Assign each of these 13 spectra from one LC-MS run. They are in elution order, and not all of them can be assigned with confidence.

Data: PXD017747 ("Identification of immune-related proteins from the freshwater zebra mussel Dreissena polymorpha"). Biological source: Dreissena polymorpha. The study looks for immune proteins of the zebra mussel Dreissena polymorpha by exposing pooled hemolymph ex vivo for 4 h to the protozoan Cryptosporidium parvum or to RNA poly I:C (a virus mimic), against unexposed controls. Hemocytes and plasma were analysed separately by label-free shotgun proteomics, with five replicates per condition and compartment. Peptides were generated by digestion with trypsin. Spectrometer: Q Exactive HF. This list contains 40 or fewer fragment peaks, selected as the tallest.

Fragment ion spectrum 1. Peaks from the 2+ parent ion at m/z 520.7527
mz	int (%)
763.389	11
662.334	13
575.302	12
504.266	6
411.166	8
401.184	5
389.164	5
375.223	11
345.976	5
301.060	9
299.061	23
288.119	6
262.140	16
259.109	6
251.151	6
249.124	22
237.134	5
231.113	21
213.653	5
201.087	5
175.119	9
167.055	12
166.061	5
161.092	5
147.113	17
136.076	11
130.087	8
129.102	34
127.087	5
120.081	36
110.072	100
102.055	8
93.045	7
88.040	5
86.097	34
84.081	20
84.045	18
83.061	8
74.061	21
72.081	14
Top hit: EFTSAEIDK picked at isotope +1 [almost certain]
Monoisotopic mass: 1038.4870 Da | Bonds covered: 7 of 8 | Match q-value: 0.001
Assigned peaks: 147.113 y1, 262.140 y2, 375.223 y3, 504.266 y4, 575.302 y5, 662.334 y6, 763.389 y7, 129.102 y1-18, 130.087 y1-17, 259.109 b2-18, 102.055 a1, 249.124 a2, 288.119 internal-SAE, 389.164 internal-TSAE, 74.061 immonium T, 84.045 immonium E-18, 84.081 immonium K-17, 86.097 immonium L/I, 88.040 immonium D, 120.081 immonium F

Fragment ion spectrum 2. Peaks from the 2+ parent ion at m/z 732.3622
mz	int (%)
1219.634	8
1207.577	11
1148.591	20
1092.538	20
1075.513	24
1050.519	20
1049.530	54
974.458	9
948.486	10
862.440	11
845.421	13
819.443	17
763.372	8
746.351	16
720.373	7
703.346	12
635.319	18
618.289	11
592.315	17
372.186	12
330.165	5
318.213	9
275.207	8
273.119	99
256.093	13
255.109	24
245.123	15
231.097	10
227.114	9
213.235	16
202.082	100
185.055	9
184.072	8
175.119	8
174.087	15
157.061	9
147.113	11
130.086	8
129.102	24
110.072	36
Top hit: NSAVTEVQGMEK(carb)K [highly likely]
Monoisotopic mass: 1462.7086 Da | Bonds covered: 8 of 12 | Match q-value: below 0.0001
Assigned peaks: 147.113 y1, 318.213 y2, 635.319 y5, 763.372 y6, 862.440 y7, 1092.538 y9, 202.082 b2, 273.119 b3, 372.186 b4, 129.102 y1-18, 130.086 y1-17, 618.289 y5-17, 746.351 y6-17, 845.421 y7-17, 974.458 y8-17, 1075.513 y9-17, 184.072 b2-18, 185.055 b2-17, 255.109 b3-18, 256.093 b3-17, 174.087 a2, 245.123 a3, 231.097 internal-TE, 330.165 internal-VTE

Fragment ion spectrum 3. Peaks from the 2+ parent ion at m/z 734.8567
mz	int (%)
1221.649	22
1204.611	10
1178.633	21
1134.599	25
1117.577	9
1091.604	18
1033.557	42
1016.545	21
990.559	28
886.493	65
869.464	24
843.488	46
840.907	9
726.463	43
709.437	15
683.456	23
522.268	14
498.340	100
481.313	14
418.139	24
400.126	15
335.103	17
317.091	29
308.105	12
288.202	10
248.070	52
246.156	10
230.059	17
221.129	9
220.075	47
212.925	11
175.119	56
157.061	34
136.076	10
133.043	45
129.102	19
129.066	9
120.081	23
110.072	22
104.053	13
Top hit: C(cam)SSTFC(cam)GK(carb)PLLR [highly likely]
Monoisotopic mass: 1467.6963 Da | Bonds covered: 8 of 11 | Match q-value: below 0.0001
Assigned peaks: 175.119 y1, 288.202 y2, 498.340 y4, 726.463 y6, 886.493 y7, 1033.557 y8, 1134.599 y9, 1221.649 y10, 248.070 b2, 335.103 b3, 481.313 y4-17, 709.437 y6-17, 869.464 y7-17, 1016.545 y8-17, 1117.577 y9-17, 1204.611 y10-17, 230.059 b2-18, 317.091 b3-18, 418.139 b4-18, 133.043 a1, 220.075 a2, 308.105 internal-FC(cam), 120.081 immonium F

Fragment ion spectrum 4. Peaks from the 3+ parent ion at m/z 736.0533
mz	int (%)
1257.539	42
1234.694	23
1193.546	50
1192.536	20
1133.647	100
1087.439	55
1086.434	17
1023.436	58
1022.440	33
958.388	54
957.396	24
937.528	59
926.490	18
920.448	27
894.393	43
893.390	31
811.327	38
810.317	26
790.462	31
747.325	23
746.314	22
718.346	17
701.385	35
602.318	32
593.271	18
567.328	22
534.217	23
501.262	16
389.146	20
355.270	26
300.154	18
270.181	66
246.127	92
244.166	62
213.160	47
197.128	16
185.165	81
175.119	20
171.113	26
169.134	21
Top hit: FADKNISGSPFVAK(carb)VTAGEPK [less likely]; or FADK(carb)NISGSPFVAKVTAGEPK [less likely]
Assigned peaks for the leading candidate: 244.166 y2, 501.262 y5, 602.318 y6, 701.385 y7, 920.448 b9, 926.490 y9-17

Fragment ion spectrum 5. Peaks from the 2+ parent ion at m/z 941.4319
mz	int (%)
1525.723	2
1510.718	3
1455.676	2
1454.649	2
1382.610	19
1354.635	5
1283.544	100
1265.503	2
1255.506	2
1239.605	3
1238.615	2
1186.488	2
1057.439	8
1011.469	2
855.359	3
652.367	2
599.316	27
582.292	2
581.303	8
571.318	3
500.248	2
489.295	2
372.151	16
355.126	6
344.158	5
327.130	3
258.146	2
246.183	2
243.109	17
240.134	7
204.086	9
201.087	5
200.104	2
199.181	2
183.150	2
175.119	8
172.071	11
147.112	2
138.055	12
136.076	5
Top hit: none found

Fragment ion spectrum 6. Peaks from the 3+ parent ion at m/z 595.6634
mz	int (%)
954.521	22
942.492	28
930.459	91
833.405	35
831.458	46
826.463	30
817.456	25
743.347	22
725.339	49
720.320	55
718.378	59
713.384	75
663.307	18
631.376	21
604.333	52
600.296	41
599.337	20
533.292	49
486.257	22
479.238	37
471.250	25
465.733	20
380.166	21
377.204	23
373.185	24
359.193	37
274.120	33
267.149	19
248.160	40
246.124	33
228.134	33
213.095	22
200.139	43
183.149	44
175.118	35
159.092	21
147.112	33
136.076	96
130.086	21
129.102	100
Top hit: NLKAE(co2)LLQLNAGVETK [about even]; or NLKAE(co2)ILQLNAGVETK [less likely]
Assigned peaks for the leading candidate: 147.112 y1, 248.160 y2, 377.204 y3, 533.292 y5, 267.149 y5^2+, 604.333 y6, 718.378 y7, 831.458 y8, 228.134 b2, 600.296 b5, 713.384 b6, 826.463 b7, 954.521 b8, 129.102 y1-18, 130.086 y1-17, 359.193 y3-18, 942.492 y9-17, 471.250 y9-18^2+, 200.139 a2, 486.257 internal-LKAE(co2)

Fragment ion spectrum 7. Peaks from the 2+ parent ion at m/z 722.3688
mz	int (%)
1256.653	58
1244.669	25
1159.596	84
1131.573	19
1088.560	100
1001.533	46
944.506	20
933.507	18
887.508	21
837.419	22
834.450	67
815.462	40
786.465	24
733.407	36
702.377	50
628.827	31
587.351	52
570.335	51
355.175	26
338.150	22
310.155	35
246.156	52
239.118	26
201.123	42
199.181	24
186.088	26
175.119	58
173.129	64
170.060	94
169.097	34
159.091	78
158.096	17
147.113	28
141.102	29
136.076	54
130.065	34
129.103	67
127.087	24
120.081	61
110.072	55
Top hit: WPASGEIDIVEAR picked at isotope +1 [almost certain]
Monoisotopic mass: 1441.7201 Da | Bonds covered: 10 of 12 | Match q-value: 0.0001
Assigned peaks: 175.119 y1, 246.156 y2, 587.351 y5, 702.377 y6, 815.462 y7, 944.506 y8, 1001.533 y9, 1088.560 y10, 1159.596 y11, 1256.653 y12, 628.827 y12^2+, 355.175 b3, 141.102 internal-PA-28, 169.097 internal-PA, 159.091 immonium W

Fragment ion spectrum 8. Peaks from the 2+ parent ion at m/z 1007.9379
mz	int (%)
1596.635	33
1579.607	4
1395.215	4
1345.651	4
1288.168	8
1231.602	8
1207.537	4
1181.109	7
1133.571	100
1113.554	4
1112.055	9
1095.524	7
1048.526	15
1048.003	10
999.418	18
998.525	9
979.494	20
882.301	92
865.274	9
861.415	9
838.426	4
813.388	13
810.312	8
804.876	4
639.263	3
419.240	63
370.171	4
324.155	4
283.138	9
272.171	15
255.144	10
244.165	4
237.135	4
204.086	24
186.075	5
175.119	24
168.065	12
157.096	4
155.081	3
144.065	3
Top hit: NC(cam)DQNIDPNFQLDFPR plus a sodium ion in place of a proton (+21.982 Da), site not determined [about even]
Assigned peaks: 175.119 y1, 272.171 y2, 419.240 y3, 1133.571 y9, 882.301 b7, 1596.635 b13, 255.144 y2-17, 865.274 b7-17, 1579.607 b13-17, 999.418 p-17^2+

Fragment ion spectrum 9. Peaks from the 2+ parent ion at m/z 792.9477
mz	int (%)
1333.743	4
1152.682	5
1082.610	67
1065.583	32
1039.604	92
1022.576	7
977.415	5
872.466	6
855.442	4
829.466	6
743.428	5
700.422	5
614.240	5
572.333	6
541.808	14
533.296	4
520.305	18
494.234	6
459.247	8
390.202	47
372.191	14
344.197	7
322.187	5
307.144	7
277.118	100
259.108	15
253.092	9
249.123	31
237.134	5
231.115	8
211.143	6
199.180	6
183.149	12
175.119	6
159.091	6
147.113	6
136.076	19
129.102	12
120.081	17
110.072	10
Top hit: EFLIPIEK(carb)LHRF [highly likely]
Monoisotopic mass: 1583.8824 Da | Bonds covered: 8 of 11 | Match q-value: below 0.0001
Assigned peaks: 322.187 y2, 459.247 y3, 572.333 y4, 743.428 y5, 872.466 y6, 1082.610 y8, 541.808 y8^2+, 277.118 b2, 390.202 b3, 855.442 y6-17, 1065.583 y8-17, 533.296 y8-17^2+, 259.108 b2-18, 372.191 b3-18, 249.123 a2, 183.149 internal-IP-28, 211.143 internal-IP, 110.072 immonium H, 120.081 immonium F

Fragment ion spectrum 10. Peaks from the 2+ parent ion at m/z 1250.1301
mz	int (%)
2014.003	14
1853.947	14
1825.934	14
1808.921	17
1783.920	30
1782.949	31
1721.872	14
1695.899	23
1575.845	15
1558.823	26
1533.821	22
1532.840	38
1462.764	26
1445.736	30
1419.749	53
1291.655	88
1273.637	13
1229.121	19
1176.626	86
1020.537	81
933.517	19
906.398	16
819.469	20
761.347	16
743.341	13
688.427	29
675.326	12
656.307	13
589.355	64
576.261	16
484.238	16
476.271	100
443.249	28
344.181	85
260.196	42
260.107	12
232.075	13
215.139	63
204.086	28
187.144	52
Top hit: TLEVC(cam)ASYLK(carb)DGVSNMVISEIK [highly likely]
Monoisotopic mass: 2498.2397 Da | Bonds covered: 15 of 21 | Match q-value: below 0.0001
Assigned peaks: 260.196 y2, 476.271 y4, 589.355 y5, 688.427 y6, 819.469 y7, 1020.537 y9, 1176.626 y11, 1291.655 y12, 1462.764 y13, 1575.845 y14, 1825.934 y16, 215.139 b2, 344.181 b3, 443.249 b4, 761.347 b7, 1273.637 y12-18, 1445.736 y13-17, 1558.823 y14-17, 1721.872 y15-17, 1808.921 y16-17, 656.307 b6-18, 743.341 b7-18, 906.398 b8-18, 187.144 a2, 232.075 internal-C(cam)A, 260.107 internal-VC(cam)

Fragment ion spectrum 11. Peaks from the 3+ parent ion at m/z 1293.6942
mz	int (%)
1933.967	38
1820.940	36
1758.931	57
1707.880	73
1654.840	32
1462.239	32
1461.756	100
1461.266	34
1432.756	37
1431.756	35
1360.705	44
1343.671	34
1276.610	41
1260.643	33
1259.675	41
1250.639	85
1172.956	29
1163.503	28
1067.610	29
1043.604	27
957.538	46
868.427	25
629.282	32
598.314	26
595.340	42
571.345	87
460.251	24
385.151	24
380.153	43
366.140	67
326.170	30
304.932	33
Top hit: AYKPIDGLVPFKEIVNSWIEFATSEDKTKPDIVK picked at isotope +1 [less likely]; or AYKPIDGLVPFKEIVN(deam)SWIEFATSEDKTKPDIVK [less likely]
Assigned peaks for the leading candidate: 571.345 y5, 1043.604 y9, 1259.675 y11, 1360.705 y12, 1431.756 y13, 1707.880 y15, 1820.940 y16, 1461.266 y25^2+, 460.251 b4, 957.538 b9, 1343.671 y12-17, 1250.639 b22-18^2+, 326.170 internal-PID, 595.340 internal-PIDGLV, 1432.756 y13 13C, 1461.756 y25^2+ 13C

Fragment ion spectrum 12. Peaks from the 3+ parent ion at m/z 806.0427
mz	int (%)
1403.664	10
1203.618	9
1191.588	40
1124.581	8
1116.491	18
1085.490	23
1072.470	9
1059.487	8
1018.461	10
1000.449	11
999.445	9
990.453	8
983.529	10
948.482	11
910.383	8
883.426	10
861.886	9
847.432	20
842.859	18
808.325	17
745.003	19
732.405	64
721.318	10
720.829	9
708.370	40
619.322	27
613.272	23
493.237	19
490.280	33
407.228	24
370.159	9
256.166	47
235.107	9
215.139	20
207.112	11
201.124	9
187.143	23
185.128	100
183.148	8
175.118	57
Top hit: ALAYVDTLQPDGWTDIEMALR and a calcium ion in place of two protons (+37.947 Da), position not fixed by the fragments [highly likely]
Assigned peaks: 175.118 y1, 490.280 y4, 619.322 y5, 732.405 y6, 847.432 y7, 948.482 y8, 1191.588 y10, 1403.664 y12, 999.445 y17^2+, 1116.491 y19^2+, 185.128 b2, 256.166 b3, 990.453 y17-18^2+, 1072.470 y18-17^2+, 187.143 internal-TL-28, 207.112 internal-AY-28, 215.139 internal-TL, 235.107 internal-AY

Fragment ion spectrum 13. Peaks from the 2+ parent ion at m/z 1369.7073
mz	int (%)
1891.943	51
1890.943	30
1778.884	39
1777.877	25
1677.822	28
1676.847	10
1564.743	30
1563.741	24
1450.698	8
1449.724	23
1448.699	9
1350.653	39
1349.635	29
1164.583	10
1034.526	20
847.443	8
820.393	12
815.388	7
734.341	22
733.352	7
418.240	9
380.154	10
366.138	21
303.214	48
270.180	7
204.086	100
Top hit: LVGYEDGILTLDVWETLSWEDKR picked at isotope +1 [highly likely]
Monoisotopic mass: 2736.3647 Da | Bonds covered: 13 of 22 | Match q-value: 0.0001
Assigned peaks: 303.214 y2, 418.240 y3, 733.352 y5, 820.393 y6, 1034.526 y8, 1349.635 y10, 1448.699 y11, 1563.741 y12, 1676.847 y13, 1777.877 y14, 1890.943 y15, 270.180 b3, 734.341 b7, 1564.743 y12 13C, 1778.884 y14 13C, 1891.943 y15 13C